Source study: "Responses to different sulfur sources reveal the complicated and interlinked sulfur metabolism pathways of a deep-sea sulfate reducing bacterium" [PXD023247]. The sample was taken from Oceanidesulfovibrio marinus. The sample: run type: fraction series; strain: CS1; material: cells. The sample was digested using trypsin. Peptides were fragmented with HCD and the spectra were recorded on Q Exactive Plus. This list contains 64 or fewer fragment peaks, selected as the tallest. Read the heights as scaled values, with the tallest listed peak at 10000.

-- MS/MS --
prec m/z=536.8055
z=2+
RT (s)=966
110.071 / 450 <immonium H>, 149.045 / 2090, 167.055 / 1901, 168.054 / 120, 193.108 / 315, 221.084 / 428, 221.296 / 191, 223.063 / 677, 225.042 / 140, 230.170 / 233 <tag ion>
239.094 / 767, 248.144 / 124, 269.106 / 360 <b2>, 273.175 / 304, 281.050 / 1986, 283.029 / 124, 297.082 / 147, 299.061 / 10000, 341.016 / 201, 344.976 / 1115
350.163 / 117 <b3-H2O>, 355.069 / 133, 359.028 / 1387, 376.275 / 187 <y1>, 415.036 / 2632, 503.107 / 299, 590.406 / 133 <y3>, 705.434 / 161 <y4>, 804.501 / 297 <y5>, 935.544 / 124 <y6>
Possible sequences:
1) HMVDTLK[+229.1629], probability 0.85
Bond coverage: 5 of 6; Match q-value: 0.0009